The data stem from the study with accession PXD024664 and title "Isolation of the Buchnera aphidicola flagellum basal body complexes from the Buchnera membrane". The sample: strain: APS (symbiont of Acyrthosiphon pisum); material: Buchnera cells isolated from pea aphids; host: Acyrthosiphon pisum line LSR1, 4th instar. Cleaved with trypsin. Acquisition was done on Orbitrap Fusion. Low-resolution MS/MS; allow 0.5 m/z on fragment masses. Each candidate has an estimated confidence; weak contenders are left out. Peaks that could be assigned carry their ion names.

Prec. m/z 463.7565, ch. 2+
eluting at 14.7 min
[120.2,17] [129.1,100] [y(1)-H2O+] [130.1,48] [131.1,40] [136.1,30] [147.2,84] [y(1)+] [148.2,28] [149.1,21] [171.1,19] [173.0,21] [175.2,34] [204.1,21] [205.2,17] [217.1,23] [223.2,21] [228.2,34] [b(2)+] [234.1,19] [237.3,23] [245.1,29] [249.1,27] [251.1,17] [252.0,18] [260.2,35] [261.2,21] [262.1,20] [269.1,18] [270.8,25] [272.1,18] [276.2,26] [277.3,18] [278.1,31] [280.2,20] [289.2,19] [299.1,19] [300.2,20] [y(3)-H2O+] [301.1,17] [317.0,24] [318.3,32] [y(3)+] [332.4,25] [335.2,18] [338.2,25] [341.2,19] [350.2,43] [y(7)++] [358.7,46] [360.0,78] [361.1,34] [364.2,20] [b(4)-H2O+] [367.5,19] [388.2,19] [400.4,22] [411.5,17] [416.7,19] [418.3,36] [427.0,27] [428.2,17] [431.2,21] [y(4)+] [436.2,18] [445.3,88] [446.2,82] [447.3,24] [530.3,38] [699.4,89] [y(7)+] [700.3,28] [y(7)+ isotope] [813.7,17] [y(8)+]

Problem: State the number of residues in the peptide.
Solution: 9 residues.

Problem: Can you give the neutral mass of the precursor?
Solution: Neutral mass: 925.498 Da; formula: (m/z − 1.00728) × 2.

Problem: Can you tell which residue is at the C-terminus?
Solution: Residue: lysine (K).

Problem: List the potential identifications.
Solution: INPGNIGNK
Match probability: 0.99